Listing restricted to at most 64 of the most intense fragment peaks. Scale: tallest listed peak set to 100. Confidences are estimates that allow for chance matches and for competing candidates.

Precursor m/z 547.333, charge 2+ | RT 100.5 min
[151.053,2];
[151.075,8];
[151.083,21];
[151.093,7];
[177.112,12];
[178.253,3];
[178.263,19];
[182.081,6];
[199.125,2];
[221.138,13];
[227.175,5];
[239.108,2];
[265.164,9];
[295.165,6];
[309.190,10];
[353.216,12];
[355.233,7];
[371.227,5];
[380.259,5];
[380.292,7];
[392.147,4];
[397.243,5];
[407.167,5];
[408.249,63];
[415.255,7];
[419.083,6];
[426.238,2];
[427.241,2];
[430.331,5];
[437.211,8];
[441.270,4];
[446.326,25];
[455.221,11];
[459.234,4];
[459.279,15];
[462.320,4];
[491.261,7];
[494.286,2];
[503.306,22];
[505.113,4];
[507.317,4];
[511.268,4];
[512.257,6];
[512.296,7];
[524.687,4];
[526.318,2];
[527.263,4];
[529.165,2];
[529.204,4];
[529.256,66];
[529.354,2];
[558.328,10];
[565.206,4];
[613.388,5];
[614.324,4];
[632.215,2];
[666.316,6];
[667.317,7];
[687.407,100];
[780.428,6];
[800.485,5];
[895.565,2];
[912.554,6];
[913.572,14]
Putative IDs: none found
Neutral mass: 1092.651 Da

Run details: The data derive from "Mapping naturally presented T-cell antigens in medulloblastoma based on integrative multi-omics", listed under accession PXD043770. Organism of origin: Homo sapiens. Conditions of this sample: material: brain tumor tissue; clinical group: medulloblastoma; extract: HLA class I immunoprecipitation (W6/32). The experiment did not involve protease digestion of the sample. Fragment spectra were generated by CID and measured on Orbitrap Fusion Lumos.